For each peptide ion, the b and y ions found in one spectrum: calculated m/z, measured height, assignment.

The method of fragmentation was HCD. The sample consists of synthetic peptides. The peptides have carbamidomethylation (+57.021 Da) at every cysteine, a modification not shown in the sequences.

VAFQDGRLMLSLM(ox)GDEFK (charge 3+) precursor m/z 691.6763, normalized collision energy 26
pico 147.113 intens. 86 y1
pico 171.113 intens. 342 b2
pico 294.181 intens. 114 y2
pico 298.140 intens. 29 y5 2+
pico 318.181 intens. 86 b3
pico 428.199 intens. 29 y7 2+
pico 444.240 intens. 114 b8 2+
pico 471.715 intens. 57 y8 2+
pico 528.258 intens. 29 y9 2+
pico 566.303 intens. 57 b10 2+
pico 595.272 intens. 114 y5
pico 742.308 intens. 257 y6
pico 756.881 intens. 257 y13 2+
pico 814.395 intens. 542 y14 2+
pico 855.392 intens. 143 y7
pico 878.424 intens. 685 y15 2+
pico 887.473 intens. 114 b8
pico 942.424 intens. 314 y8
pico 951.958 intens. 999 y16 2+
pico 987.477 intens. 485 y17 2+
pico 1018.514 intens. 143 b9
pico 1055.508 intens. 143 y9
pico 1131.598 intens. 29 b10

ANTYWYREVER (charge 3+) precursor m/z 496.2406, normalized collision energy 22
pico 175.119 intens. 20 y1
pico 186.087 intens. 180 b2
pico 287.135 intens. 60 b3
pico 304.162 intens. 10 y2
pico 344.690 intens. 30 y5 2+
pico 426.222 intens. 130 y6 2+
pico 519.262 intens. 519 y7 2+
pico 532.273 intens. 20 y4
pico 600.793 intens. 450 y8 2+
pico 651.317 intens. 999 y9 2+
pico 708.339 intens. 210 y10 2+

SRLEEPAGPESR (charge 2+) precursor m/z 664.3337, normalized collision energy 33
pico 175.119 intens. 260 y1
pico 244.140 intens. 200 b2
pico 262.151 intens. 949 y2
pico 356.685 intens. 10 b6 2+
pico 357.182 intens. 40 y7 2+
pico 357.224 intens. 40 b3
pico 392.203 intens. 10 b7 2+
pico 420.714 intens. 20 b8 2+
pico 469.241 intens. 110 b9 2+
pico 486.267 intens. 250 b4
pico 488.246 intens. 70 y4
pico 545.268 intens. 120 y5
pico 615.310 intens. 599 b5
pico 616.305 intens. 160 y6
pico 620.818 intens. 40 y11 2+
pico 712.362 intens. 20 b6
pico 713.358 intens. 999 y7
pico 783.400 intens. 150 b7
pico 840.421 intens. 230 b8
pico 842.400 intens. 270 y8
pico 937.474 intens. 20 b9
pico 971.443 intens. 140 y9
pico 1066.516 intens. 430 b10
pico 1084.527 intens. 250 y10
pico 1153.548 intens. 70 b11

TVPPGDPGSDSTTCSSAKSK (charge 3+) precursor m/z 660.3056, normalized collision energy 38
pico 147.113 intens. 120 y1
pico 201.123 intens. 320 b2
pico 234.145 intens. 390 y2
pico 362.240 intens. 300 y3
pico 384.189 intens. 190 y7 2+
pico 433.277 intens. 200 y4
pico 434.713 intens. 190 y8 2+
pico 520.309 intens. 400 y5
pico 528.753 intens. 80 y10 2+
pico 607.341 intens. 859 y6
pico 629.783 intens. 30 y12 2+
pico 706.820 intens. 589 y14 2+
pico 767.372 intens. 999 y7
pico 841.370 intens. 270 y17 2+
pico 868.419 intens. 679 y8
pico 889.897 intens. 350 y18 2+
pico 969.467 intens. 180 y9
pico 1056.499 intens. 160 y10
pico 1171.526 intens. 40 y11
pico 1258.558 intens. 30 y12
pico 1315.579 intens. 30 y13
pico 1412.632 intens. 180 y14

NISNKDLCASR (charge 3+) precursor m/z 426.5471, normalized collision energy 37
pico 175.119 intens. 320 y1
pico 228.134 intens. 80 b2
pico 247.113 intens. 20 y4 2+
pico 262.151 intens. 230 y2
pico 333.188 intens. 549 y3
pico 425.216 intens. 150 y7 2+
pico 482.237 intens. 40 y8 2+
pico 493.219 intens. 749 y4
pico 508.745 intens. 20 b9 2+
pico 525.753 intens. 60 y9 2+
pico 606.303 intens. 959 y5
pico 721.330 intens. 999 y6
pico 849.425 intens. 180 y7
pico 963.468 intens. 20 y8

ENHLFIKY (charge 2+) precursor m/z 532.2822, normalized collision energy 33
pico 182.081 intens. 999 y1
pico 244.093 intens. 30 b2
pico 310.176 intens. 619 y2
pico 381.152 intens. 579 b3
pico 410.739 intens. 170 y6 2+
pico 423.260 intens. 90 y3
pico 441.745 intens. 180 b7 2+
pico 467.761 intens. 70 y7 2+
pico 494.236 intens. 579 b4
pico 570.329 intens. 140 y4
pico 641.304 intens. 849 b5
pico 683.413 intens. 120 y5
pico 754.388 intens. 480 b6
pico 820.472 intens. 80 y6
pico 882.483 intens. 260 b7